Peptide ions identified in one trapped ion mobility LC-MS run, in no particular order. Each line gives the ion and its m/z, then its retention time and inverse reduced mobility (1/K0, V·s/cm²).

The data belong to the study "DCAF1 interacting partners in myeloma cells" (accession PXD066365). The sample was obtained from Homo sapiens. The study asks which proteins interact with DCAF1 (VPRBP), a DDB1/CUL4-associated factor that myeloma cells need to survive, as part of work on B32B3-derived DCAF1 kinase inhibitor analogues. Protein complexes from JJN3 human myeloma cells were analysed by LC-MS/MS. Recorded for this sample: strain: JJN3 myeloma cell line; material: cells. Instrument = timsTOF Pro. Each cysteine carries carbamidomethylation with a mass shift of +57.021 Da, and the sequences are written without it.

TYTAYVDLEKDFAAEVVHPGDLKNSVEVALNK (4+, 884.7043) RT 103.4 min; 1/K0 = 1.026
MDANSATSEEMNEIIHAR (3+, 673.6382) RT 77.6 min; 1/K0 = 0.904
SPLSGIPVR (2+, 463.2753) RT 58.1 min; 1/K0 = 0.793
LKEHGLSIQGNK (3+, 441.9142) RT 32.9 min; 1/K0 = 0.729
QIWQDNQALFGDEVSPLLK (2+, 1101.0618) RT 103.0 min; 1/K0 = 1.203
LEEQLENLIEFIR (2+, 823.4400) RT 109.2 min; 1/K0 = 1.044
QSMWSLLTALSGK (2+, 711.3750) RT 108.5 min; 1/K0 = 0.967
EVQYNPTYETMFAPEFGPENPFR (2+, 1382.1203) RT 106.3 min; 1/K0 = 1.353
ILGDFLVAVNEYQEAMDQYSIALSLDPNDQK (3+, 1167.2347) RT 118.6 min; 1/K0 = 1.097
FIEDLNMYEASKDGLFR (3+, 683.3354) RT 93.6 min; 1/K0 = 0.917
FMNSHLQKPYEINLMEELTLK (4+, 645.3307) RT 95.4 min; 1/K0 = 0.887
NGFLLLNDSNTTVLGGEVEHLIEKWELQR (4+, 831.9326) RT 114.6 min; 1/K0 = 1.028
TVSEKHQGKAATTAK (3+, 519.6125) RT 53.0 min; 1/K0 = 0.803
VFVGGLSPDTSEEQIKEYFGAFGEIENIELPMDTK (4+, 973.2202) RT 113.8 min; 1/K0 = 1.112
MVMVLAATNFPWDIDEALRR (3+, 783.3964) RT 109.8 min; 1/K0 = 0.980
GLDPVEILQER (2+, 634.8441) RT 88.9 min; 1/K0 = 0.916
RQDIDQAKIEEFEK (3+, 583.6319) RT 51.6 min; 1/K0 = 0.855
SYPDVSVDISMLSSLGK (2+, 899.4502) RT 104.6 min; 1/K0 = 1.089
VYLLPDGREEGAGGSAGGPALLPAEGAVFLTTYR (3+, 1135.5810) RT 106.2 min; 1/K0 = 1.091
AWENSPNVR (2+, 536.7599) RT 40.6 min; 1/K0 = 0.828
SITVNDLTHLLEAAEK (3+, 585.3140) RT 102.7 min; 1/K0 = 0.792
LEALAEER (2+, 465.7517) RT 40.6 min; 1/K0 = 0.811
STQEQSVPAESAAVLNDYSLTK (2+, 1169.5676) RT 86.3 min; 1/K0 = 1.242
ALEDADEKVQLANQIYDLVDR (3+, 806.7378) RT 98.9 min; 1/K0 = 0.928
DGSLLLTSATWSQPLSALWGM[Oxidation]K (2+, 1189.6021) RT 114.0 min; 1/K0 = 1.286
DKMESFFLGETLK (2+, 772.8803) RT 90.2 min; 1/K0 = 1.026
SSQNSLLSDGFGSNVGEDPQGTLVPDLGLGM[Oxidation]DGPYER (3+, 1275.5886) RT 106.0 min; 1/K0 = 1.108
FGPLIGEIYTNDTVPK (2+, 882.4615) RT 93.3 min; 1/K0 = 1.097
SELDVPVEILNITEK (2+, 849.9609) RT 102.8 min; 1/K0 = 1.050
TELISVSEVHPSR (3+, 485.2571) RT 56.7 min; 1/K0 = 0.795
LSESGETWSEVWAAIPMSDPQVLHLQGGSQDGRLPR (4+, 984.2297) RT 105.3 min; 1/K0 = 1.146
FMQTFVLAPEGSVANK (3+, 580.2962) RT 87.4 min; 1/K0 = 0.881
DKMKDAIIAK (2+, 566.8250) RT 33.2 min; 1/K0 = 0.879
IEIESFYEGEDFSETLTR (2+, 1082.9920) RT 99.4 min; 1/K0 = 1.169
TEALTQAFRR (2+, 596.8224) RT 45.2 min; 1/K0 = 0.916
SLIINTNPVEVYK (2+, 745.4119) RT 82.6 min; 1/K0 = 0.988